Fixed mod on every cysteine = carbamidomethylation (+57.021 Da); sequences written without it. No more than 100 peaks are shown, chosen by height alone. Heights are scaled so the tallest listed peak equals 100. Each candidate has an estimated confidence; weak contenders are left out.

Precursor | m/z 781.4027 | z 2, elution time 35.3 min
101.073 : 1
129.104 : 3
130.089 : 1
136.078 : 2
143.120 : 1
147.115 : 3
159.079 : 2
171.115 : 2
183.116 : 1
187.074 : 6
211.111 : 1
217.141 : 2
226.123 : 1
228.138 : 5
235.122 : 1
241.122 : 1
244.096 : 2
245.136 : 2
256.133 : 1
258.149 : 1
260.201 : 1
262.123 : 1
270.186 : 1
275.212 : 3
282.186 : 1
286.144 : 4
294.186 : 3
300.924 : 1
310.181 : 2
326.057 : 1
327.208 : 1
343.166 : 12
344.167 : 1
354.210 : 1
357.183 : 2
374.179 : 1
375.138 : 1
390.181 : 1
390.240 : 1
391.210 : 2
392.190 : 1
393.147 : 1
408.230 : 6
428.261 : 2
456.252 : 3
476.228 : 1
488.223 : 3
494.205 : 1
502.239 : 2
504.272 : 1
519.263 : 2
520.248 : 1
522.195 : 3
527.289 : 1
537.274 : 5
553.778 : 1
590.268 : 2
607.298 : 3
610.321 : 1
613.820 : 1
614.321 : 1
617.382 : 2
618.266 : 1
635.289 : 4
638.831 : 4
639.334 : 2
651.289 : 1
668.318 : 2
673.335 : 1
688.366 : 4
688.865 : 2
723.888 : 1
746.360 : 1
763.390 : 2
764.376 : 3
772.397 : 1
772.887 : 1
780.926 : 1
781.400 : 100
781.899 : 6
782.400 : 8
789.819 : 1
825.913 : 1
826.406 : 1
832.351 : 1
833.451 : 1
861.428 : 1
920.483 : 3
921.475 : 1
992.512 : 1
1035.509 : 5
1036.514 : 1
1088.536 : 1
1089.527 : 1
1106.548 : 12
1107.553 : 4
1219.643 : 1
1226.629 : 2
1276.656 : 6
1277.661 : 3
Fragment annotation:
m/z 129.104: y_1-H2O+
m/z 130.089: y_1-NH3+
m/z 143.120: int. AV-CO
m/z 147.115: y_1+
m/z 159.079: a_2+
m/z 171.115: int. AV
m/z 187.074: b_2+
m/z 228.138: int. NI
m/z 258.149: a_3+
m/z 270.186: int. VGI
m/z 275.212: y_2+
m/z 286.144: b_3+
m/z 343.166: b_4+
m/z 344.167: b_4+ 13C
m/z 357.183: int. GIAD
m/z 390.240: y_3+
m/z 456.252: b_5+
m/z 527.289: b_6+
m/z 553.778: y_10++
m/z 610.321: y_11++
m/z 638.831: y_12++
m/z 639.334: y_12++ 13C
m/z 688.366: y_13++
m/z 688.865: y_13++ 13C
m/z 723.888: y_14++
m/z 772.397: precursor-H2O++
m/z 772.887: precursor-NH3++
m/z 781.400: precursor++
m/z 781.899: precursor++ 13C
m/z 782.400: precursor++ 13C2
m/z 833.451: y_7+
m/z 920.483: y_8+
m/z 1035.509: y_9+
m/z 1036.514: y_9+ 13C
m/z 1088.536: y_10-H2O+
m/z 1106.548: y_10+
m/z 1107.553: y_10+ 13C
m/z 1219.643: y_11+
m/z 1276.656: y_12+
m/z 1277.661: y_12+ 13C
Peptide matches:
1) DAVGIADSTDNIDKK (99%)
Modified residues: none
Molecular formula: C64H108N18O27
Backbone bonds with an ion: 11 of 14
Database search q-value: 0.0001
Protein match: BMP family ABC transporter substrate-binding protein (nupN, A0A1D2KQK5)
Residues: 317-331
Species: Brochothrix thermosphacta

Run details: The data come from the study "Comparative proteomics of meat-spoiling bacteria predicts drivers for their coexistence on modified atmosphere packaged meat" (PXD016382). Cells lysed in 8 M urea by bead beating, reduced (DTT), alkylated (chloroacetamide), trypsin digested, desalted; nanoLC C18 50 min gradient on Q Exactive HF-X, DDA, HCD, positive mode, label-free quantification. Sample details: material: bacterial cells; medium: meat simulation medium; time: exponential growth phase. Protease: trypsin. Instrument = Q Exactive HF-X; fragmentation = HCD.